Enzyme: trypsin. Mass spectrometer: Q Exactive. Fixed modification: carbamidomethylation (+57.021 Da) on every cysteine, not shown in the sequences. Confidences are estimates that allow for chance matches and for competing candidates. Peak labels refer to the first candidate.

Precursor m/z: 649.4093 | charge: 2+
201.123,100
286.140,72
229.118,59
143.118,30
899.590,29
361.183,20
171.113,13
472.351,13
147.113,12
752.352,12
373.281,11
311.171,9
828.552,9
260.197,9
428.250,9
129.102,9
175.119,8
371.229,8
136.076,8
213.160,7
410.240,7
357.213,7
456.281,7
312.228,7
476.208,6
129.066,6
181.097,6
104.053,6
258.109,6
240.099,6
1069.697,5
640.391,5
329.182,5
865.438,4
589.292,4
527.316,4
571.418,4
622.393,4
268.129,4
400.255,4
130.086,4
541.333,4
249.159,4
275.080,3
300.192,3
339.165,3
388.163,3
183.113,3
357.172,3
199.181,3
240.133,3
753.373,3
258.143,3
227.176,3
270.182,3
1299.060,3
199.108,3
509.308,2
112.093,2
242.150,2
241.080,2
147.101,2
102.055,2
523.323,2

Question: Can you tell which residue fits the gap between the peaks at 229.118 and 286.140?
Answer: gap=57.022; residue=glycine (G); residue mass=57.021

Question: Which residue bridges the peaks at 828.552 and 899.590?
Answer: The gap equals 71.038 and corresponds to alanine (A), which has a residue mass of 71.037.

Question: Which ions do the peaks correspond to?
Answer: AG internal (129.066) | y1-H2O (129.102) | y1-NH3 (130.086) | LG-CO internal (143.118) | y1 (147.113) | LG internal (171.113) | LL-CO internal (199.181) | a2 (201.123) | IV internal (213.160) | LL internal (227.176) | b2 (229.118) | GIA internal (242.150) | a3 (258.143) | y2 (260.197) | b3-H2O (268.129) | b3 (286.140) | SIV internal (300.192) | IVV internal (312.228) | IAGS internal (329.182) | GSIV internal (357.213) | y3 (373.281) | y4 (472.351) | y5 (571.418) | y8 (828.552) | y9 (899.590) | y11 (1069.697)

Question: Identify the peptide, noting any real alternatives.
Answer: DLGIAGSIVVLLK [99%]
Apparently also in the isolation window: EQVLGLPTMLIYIDGER, charge 3, m/z 649.68; its peaks: y1 (175.119) | b2 (258.109) | y3 (361.183) | y4 (476.208) | y5 (589.292) | y6 (752.352) | y7 (865.438)